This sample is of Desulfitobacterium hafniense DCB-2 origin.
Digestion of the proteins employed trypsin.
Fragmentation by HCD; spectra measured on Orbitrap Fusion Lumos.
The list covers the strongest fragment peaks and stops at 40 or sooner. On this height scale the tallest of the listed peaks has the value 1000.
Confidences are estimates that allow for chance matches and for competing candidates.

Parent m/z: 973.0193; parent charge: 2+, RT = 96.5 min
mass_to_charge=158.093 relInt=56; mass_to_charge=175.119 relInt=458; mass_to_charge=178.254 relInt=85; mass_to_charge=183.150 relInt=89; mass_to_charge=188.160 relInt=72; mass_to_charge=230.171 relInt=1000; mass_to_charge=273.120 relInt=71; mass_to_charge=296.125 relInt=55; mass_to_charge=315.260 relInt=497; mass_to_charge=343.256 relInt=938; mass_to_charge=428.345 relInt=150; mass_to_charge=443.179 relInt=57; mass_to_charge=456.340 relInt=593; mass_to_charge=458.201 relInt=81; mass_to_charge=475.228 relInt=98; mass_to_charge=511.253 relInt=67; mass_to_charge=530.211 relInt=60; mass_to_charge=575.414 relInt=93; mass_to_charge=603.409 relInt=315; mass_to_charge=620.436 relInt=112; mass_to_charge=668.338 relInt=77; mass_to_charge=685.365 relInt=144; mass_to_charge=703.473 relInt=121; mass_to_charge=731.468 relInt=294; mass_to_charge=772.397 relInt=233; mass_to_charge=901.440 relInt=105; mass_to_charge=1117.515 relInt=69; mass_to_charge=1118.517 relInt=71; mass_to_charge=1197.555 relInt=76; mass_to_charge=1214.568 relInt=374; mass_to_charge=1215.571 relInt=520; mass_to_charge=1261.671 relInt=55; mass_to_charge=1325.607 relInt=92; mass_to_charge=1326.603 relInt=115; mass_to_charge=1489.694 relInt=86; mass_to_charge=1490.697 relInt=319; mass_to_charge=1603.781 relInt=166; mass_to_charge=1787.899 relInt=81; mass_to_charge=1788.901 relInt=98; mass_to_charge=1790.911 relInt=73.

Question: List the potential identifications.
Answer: (+229.16)-LIFQPSEESPIGGADR
Confidence: 99%
Close rivals: none found

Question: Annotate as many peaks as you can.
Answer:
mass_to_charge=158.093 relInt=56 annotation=y1-17; mass_to_charge=175.119 relInt=458 annotation=y1; mass_to_charge=178.254 relInt=85 annotation=unknown; mass_to_charge=183.150 relInt=89 annotation=unknown; mass_to_charge=188.160 relInt=72 annotation=unknown; mass_to_charge=230.171 relInt=1000 annotation=tag ion; mass_to_charge=273.120 relInt=71 annotation=y2-17; mass_to_charge=296.125 relInt=55 annotation=unknown; mass_to_charge=315.260 relInt=497 annotation=a1; mass_to_charge=343.256 relInt=938 annotation=b1; mass_to_charge=428.345 relInt=150 annotation=a2; mass_to_charge=443.179 relInt=57 annotation=PSEE internal; mass_to_charge=456.340 relInt=593 annotation=b2; mass_to_charge=458.201 relInt=81 annotation=y5-17; mass_to_charge=475.228 relInt=98 annotation=y5; mass_to_charge=511.253 relInt=67 annotation=PIGGAD internal; mass_to_charge=530.211 relInt=60 annotation=PSEES internal; mass_to_charge=575.414 relInt=93 annotation=a3; mass_to_charge=603.409 relInt=315 annotation=b3; mass_to_charge=620.436 relInt=112 annotation=unknown; mass_to_charge=668.338 relInt=77 annotation=y7-17; mass_to_charge=685.365 relInt=144 annotation=y7; mass_to_charge=703.473 relInt=121 annotation=a4; mass_to_charge=731.468 relInt=294 annotation=b4; mass_to_charge=772.397 relInt=233 annotation=y8; mass_to_charge=901.440 relInt=105 annotation=y9; mass_to_charge=1117.515 relInt=69 annotation=y11; mass_to_charge=1118.517 relInt=71 annotation=y11 isotope; mass_to_charge=1197.555 relInt=76 annotation=unknown; mass_to_charge=1214.568 relInt=374 annotation=y12; mass_to_charge=1215.571 relInt=520 annotation=y12 isotope; mass_to_charge=1261.671 relInt=55 annotation=unknown; mass_to_charge=1325.607 relInt=92 annotation=y13-17; mass_to_charge=1326.603 relInt=115 annotation=y13-17 isotope; mass_to_charge=1489.694 relInt=86 annotation=y14; mass_to_charge=1490.697 relInt=319 annotation=unknown; mass_to_charge=1603.781 relInt=166 annotation=unknown; mass_to_charge=1787.899 relInt=81 annotation=unknown; mass_to_charge=1788.901 relInt=98 annotation=unknown; mass_to_charge=1790.911 relInt=73 annotation=unknown.

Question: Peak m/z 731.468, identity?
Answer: The peak at m/z 731.468 is b4: the first 4 residues (LIFQ), charge 1+.